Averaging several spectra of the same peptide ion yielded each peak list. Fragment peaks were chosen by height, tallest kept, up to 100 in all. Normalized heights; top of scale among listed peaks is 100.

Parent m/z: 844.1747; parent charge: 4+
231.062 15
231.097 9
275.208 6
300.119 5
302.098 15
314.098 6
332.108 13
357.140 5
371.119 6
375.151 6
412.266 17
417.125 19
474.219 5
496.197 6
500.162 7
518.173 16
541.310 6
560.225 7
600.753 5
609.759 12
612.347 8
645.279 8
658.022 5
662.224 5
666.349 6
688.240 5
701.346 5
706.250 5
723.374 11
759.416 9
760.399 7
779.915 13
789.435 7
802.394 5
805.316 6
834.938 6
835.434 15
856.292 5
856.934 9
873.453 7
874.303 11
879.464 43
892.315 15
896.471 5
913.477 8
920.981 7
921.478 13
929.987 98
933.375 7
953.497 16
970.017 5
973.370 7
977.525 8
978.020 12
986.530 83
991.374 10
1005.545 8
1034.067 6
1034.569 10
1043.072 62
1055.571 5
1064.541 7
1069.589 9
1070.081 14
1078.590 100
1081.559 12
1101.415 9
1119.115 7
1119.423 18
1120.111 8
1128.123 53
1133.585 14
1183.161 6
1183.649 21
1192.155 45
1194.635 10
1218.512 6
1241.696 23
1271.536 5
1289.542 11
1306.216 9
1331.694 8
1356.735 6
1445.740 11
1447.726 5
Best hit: DAN[Deamidated]DTGSTEVQVALLTAQINHLQGHFAEHKK - high, 99%
Modifications: deamidation on N3; Chemical formula: C145H229N43O50; Matched intensity: 81%; Bonds covered: 25 of 30
Peak annotations: 231.062 is internal-N[Deamidated]D | 231.097 is internal-TE | 275.208 is y2 | 302.098 is b3 | 314.098 is internal-N[Deamidated]DT-H2O | 332.108 is internal-N[Deamidated]DT | 375.151 is internal-GSTE | 412.266 is y3 | 417.125 is b4 | 500.162 is b5-H2O | 518.173 is b5 | 541.310 is y4 | 612.347 is y5 | 658.022 is y17^3+ | 662.224 is b7 | 666.349 is y11^2+ | 723.374 is y12^2+ | 759.416 is y6 | 779.915 is y13^2+ | 834.938 is y14-H2O^2+ | 835.434 is y14-NH3^2+ | 874.303 is b9-H2O | 879.464 is y15^2+ | 892.315 is b9 | 896.471 is y7 | 920.981 is y16-H2O^2+ | 921.478 is y16-H2O^2+ iso1 | 929.987 is y16^2+ | 953.497 is y8 | 973.370 is b10-H2O | 977.525 is y17-H2O^2+ | 978.020 is y17-NH3^2+ | 986.530 is y17^2+ | 1034.067 is y18-H2O^2+ | 1034.569 is y18-H2O^2+ iso1 | 1043.072 is y18^2+ | 1069.589 is y19-H2O^2+ | 1070.081 is y19-NH3^2+ | 1078.590 is y19^2+ | 1081.559 is y9 | 1119.115 is y20-H2O^2+ | 1128.123 is y20^2+ | 1183.649 is y21-NH3^2+ | 1192.155 is y21^2+ | 1194.635 is y10 | 1218.512 is b12 | 1241.696 is y22^2+ | 1271.536 is b13-H2O | 1289.542 is b13 | 1306.216 is y23^2+ | 1331.694 is y11 | 1356.735 is y24^2+ | 1445.740 is y12

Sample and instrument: Source species: Escherichia coli. MS/MS fragmentation: HCD.